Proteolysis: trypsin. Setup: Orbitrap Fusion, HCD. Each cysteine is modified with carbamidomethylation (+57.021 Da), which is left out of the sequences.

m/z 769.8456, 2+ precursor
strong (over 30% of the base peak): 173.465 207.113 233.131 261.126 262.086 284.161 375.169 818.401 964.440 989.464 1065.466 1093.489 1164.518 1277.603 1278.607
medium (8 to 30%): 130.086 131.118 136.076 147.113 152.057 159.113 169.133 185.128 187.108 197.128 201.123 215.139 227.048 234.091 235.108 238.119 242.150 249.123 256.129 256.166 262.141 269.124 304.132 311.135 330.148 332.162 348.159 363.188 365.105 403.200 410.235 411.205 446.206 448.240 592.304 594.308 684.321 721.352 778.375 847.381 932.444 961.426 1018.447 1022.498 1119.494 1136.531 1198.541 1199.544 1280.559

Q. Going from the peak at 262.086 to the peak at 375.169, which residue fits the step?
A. The distance between the peaks is 113.083, which fits the residue mass of leucine or isoleucine (L/I), 113.084.

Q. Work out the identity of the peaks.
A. 147.113 is y1 +K; 262.141 is y2 +D; 448.240 is y4 +SV; 721.352 is y6 +CL; 778.375 is y7 +G; 964.440 is y9 +GE; 1093.489 is y10 +E; 1164.518 is y11 +A; 1277.603 is y12 +L; 262.086 is b2 +TC; 375.169 is b3 +L; 446.206 is b4 +A; 130.086 is y1-NH3; 234.091 is a2; 1278.607 is y12 M+1

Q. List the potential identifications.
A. TCLAEGEGCLSVDK
Assignment confidence: 0.99

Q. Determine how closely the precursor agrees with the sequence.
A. The computed m/z is 769.8449; the error is therefore +0.9 ppm.

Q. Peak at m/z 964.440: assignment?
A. The peak at m/z 964.440 is the ion y9, which here means the last 9 residues (GEGCLSVDK), charge 1+.

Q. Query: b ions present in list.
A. b2, b3 and b4.